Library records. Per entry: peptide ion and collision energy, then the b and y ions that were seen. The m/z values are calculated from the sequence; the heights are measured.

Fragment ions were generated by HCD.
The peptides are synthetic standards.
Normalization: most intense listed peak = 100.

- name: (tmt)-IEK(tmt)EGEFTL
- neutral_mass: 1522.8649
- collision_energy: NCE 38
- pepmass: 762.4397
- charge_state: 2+
| Mass | I(rel) [%] | Ion |
| --- | --- | --- |
| 132.1019 | 2 | y(1)+ |
| 233.1496 | 11 | y(2)+ |
| 343.2543 | 22 | b(1)+ |
| 472.2969 | 21 | b(2)+ |
| 479.8023 | 27 | b(4)++ |
| 508.3130 | 15 | b(5)++ |
| 572.8344 | 100 | b(6)++ |
| 646.3685 | 43 | b(7)++ |
| 696.8924 | 27 | b(8)++ |
| 829.5547 | 2 | b(3)+ |
| 958.5974 | 2 | b(4)+ |
| 1015.6188 | 2 | b(5)+ |
| 1052.5825 | 6 | y(7)+ |
| 1144.6614 | 5 | b(6)+ |
| 1181.6251 | 10 | y(8)+ |
| 1291.7299 | 1 | b(7)+ |

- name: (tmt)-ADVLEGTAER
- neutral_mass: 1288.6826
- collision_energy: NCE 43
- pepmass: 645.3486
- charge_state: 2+
| Mass | I(rel) [%] | Ion |
| --- | --- | --- |
| 175.1190 | 89 | y(1)+ |
| 301.2073 | 18 | b(1)+ |
| 304.1616 | 6 | y(2)+ |
| 375.1987 | 8 | y(3)+ |
| 416.2343 | 100 | b(2)+ |
| 476.2463 | 3 | y(4)+ |
| 515.3027 | 52 | b(3)+ |
| 533.2678 | 33 | y(5)+ |
| 628.3867 | 33 | b(4)+ |
| 662.3104 | 5 | y(6)+ |
| 757.4293 | 14 | b(5)+ |
| 775.3945 | 6 | y(7)+ |
| 814.4508 | 12 | b(6)+ |
| 874.4629 | 20 | y(8)+ |
| 915.4985 | 5 | b(7)+ |
| 986.5356 | 2 | b(8)+ |
| 989.4898 | 4 | y(9)+ |

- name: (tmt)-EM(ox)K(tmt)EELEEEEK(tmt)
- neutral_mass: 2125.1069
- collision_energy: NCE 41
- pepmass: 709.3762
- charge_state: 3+
| Mass | I(rel) [%] | Ion |
| --- | --- | --- |
| 359.2128 | 75 | b(1)+ |
| 376.2757 | 100 | y(1)+ |
| 432.2567 | 2 | b(3)++ |
| 496.7780 | 7 | b(4)++ |
| 505.3183 | 68 | y(2)+ |
| 506.2482 | 3 | b(2)+ |
| 561.2993 | 15 | b(5)++ |
| 617.8413 | 3 | b(6)++ |
| 634.3609 | 60 | y(3)+ |
| 682.3626 | 22 | b(7)++ |
| 746.8839 | 5 | b(8)++ |
| 763.4035 | 63 | y(4)+ |
| 810.9402 | 24 | y(9)++ |
| 875.9265 | 7 | b(10)++ |
| 884.4579 | 2 | y(10)++ |
| 892.4461 | 41 | y(5)+ |
| 1005.5302 | 34 | y(6)+ |
| 1134.5728 | 18 | y(7)+ |
| 1263.6154 | 15 | y(8)+ |
| 1750.8457 | 17 | b(10)+ |

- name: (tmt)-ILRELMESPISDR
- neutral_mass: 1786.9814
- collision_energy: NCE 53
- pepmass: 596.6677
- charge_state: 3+
| Mass | I(rel) [%] | Ion |
| --- | --- | --- |
| 175.1190 | 100 | y(1)+ |
| 290.1459 | 6 | y(2)+ |
| 294.1610 | 2 | y(5)++ |
| 306.7234 | 16 | b(3)++ |
| 343.2543 | 52 | b(1)+ |
| 371.2447 | 14 | b(4)++ |
| 377.1779 | 12 | y(3)+ |
| 427.7867 | 8 | b(5)++ |
| 456.3383 | 21 | b(2)+ |
| 490.2620 | 6 | y(4)+ |
| 493.3069 | 6 | b(6)++ |
| 557.8282 | 8 | b(7)++ |
| 601.3442 | 2 | b(8)++ |
| 674.3468 | 6 | y(6)+ |
| 741.4821 | 1 | b(4)+ |
| 803.3893 | 2 | y(7)+ |
| 934.4299 | 1 | y(8)+ |

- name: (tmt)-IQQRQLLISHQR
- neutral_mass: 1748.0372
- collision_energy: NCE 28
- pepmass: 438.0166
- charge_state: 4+
| Mass | I(rel) [%] | Ion |
| --- | --- | --- |
| 175.1190 | 7 | y(1)+ |
| 220.6219 | 21 | y(3)++ |
| 264.1379 | 25 | y(4)++ |
| 303.1775 | 22 | y(2)+ |
| 320.6799 | 7 | y(5)++ |
| 343.2543 | 3 | b(1)+ |
| 377.2219 | 2 | y(6)++ |
| 378.2399 | 7 | b(4)++ |
| 440.2365 | 30 | y(3)+ |
| 442.2692 | 52 | b(5)++ |
| 471.3128 | 2 | b(2)+ |
| 482.9629 | 2 | b(10)+++ |
| 498.8112 | 88 | b(6)++ |
| 525.6491 | 1 | b(11)+++ |
| 527.2685 | 59 | y(4)+ |
| 555.3533 | 100 | b(7)++ |
| 611.8953 | 21 | b(8)++ |
| 640.3525 | 13 | y(5)+ |
| 655.4113 | 12 | b(9)++ |
| 703.9024 | 1 | y(11)++ |

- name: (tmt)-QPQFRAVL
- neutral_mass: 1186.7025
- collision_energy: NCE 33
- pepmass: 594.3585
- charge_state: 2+
| Mass | I(rel) [%] | Ion |
| --- | --- | --- |
| 132.1019 | 4 | y(1)+ |
| 231.1703 | 8 | y(2)+ |
| 302.2074 | 2 | y(3)+ |
| 358.2288 | 100 | b(1)+ |
| 415.7478 | 3 | y(7)++ |
| 443.7585 | 35 | b(5)++ |
| 479.2770 | 13 | b(6)++ |
| 528.8112 | 33 | b(7)++ |
| 583.3401 | 20 | b(3)+ |
| 605.3770 | 4 | y(5)+ |
| 730.4086 | 6 | b(4)+ |
| 830.4883 | 93 | y(7)+ |
| 957.5468 | 8 | b(6)+ |

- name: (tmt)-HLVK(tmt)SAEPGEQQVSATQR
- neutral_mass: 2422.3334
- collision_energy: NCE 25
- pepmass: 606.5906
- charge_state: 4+
| Mass | I(rel) [%] | Ion |
| --- | --- | --- |
| 175.1190 | 3 | y(1)+ |
| 281.6508 | 2 | y(5)++ |
| 303.1775 | 3 | y(2)+ |
| 331.1850 | 4 | y(6)++ |
| 365.5744 | 1 | b(6)+++ |
| 367.2291 | 1 | b(1)+ |
| 395.2143 | 3 | y(7)++ |
| 404.2252 | 10 | y(3)+ |
| 408.5886 | 6 | b(7)+++ |
| 440.9395 | 5 | b(8)+++ |
| 459.2436 | 4 | y(8)++ |
| 459.9467 | 3 | b(9)+++ |
| 468.8234 | 4 | b(4)++ |
| 475.2623 | 16 | y(4)+ |
| 502.9609 | 19 | b(10)+++ |
| 512.3394 | 2 | b(5)++ |
| 545.6470 | 34 | b(11)+++ |
| 547.8580 | 7 | b(6)++ |
| 562.2944 | 100 | y(5)+ |
| 588.3333 | 68 | b(12)+++ |
| 600.8020 | 9 | y(11)++ |
| 612.3793 | 99 | b(7)++ |
| 621.3561 | 20 | b(13)+++ |
| 650.3668 | 5 | b(14)+++ |
| 660.9056 | 2 | b(8)++ |
| 661.3628 | 49 | y(6)+ |
| 689.4164 | 13 | b(9)++ |
| 753.9377 | 57 | b(10)++ |
| 789.4213 | 25 | y(7)+ |
| 817.9670 | 34 | b(11)++ |
| 881.9962 | 30 | b(12)++ |
| 917.4799 | 5 | y(8)+ |
| 931.5305 | 2 | b(13)++ |
| 1200.5967 | 1 | y(11)+ |
| 1223.7512 | 1 | b(7)+ |

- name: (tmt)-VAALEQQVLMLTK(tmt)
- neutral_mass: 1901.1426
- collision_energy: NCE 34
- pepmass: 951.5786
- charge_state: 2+
| Mass | I(rel) [%] | Ion |
| --- | --- | --- |
| 329.2386 | 90 | b(1)+ |
| 376.2757 | 70 | y(1)+ |
| 400.2757 | 69 | b(2)+ |
| 471.3128 | 100 | b(3)+ |
| 477.3234 | 74 | y(2)+ |
| 584.3969 | 74 | b(4)+ |
| 590.4075 | 60 | y(3)+ |
| 713.4395 | 84 | b(5)+ |
| 721.4479 | 63 | y(4)+ |
| 834.5320 | 71 | y(5)+ |
| 841.4981 | 43 | b(6)+ |
| 933.6005 | 44 | y(6)+ |
| 969.5566 | 62 | b(7)+ |
| 1061.6591 | 30 | y(7)+ |
| 1068.6251 | 57 | b(8)+ |
| 1181.7091 | 48 | b(9)+ |
| 1189.7177 | 36 | y(8)+ |
| 1312.7496 | 29 | b(10)+ |
| 1318.7601 | 36 | y(9)+ |
| 1425.8337 | 18 | b(11)+ |
| 1431.8442 | 19 | y(10)+ |
| 1502.8813 | 17 | y(11)+ |
| 1526.8813 | 7 | b(12)+ |
| 1573.9185 | 23 | y(12)+ |

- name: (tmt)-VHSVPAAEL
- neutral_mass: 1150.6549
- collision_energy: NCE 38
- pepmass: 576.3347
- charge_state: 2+
| Mass | I(rel) [%] | Ion |
| --- | --- | --- |
| 132.1019 | 10 | y(1)+ |
| 261.1445 | 4 | y(2)+ |
| 326.7026 | 44 | b(4)++ |
| 329.2386 | 21 | b(1)+ |
| 332.1816 | 4 | y(3)+ |
| 375.2290 | 17 | b(5)++ |
| 403.2187 | 1 | y(4)+ |
| 410.7476 | 38 | b(6)++ |
| 446.2661 | 8 | b(7)++ |
| 466.2975 | 27 | b(2)+ |
| 500.2715 | 18 | y(5)+ |
| 510.7874 | 2 | b(8)++ |
| 553.3296 | 82 | b(3)+ |
| 652.3979 | 100 | b(4)+ |
| 749.4507 | 2 | b(5)+ |
| 820.4879 | 9 | b(6)+ |
| 891.5250 | 6 | b(7)+ |
| 1020.5676 | 2 | b(8)+ |

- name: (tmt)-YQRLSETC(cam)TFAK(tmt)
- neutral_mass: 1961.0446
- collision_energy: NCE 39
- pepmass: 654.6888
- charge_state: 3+
| Mass | I(rel) [%] | Ion |
| --- | --- | --- |
| 339.2003 | 21 | b(3)++ |
| 376.2757 | 100 | y(1)+ |
| 393.2336 | 20 | b(1)+ |
| 439.2583 | 5 | b(5)++ |
| 447.3128 | 99 | y(2)+ |
| 503.7796 | 30 | b(6)++ |
| 521.2921 | 11 | b(2)+ |
| 554.3034 | 11 | b(7)++ |
| 594.3813 | 53 | y(3)+ |
| 634.3188 | 26 | b(8)++ |
| 684.8426 | 23 | b(9)++ |
| 695.4290 | 41 | y(4)+ |
| 758.3768 | 11 | b(10)++ |
| 793.8954 | 12 | b(11)++ |
| 855.4596 | 19 | y(5)+ |
| 956.5073 | 9 | y(6)+ |
| 1172.5819 | 5 | y(8)+ |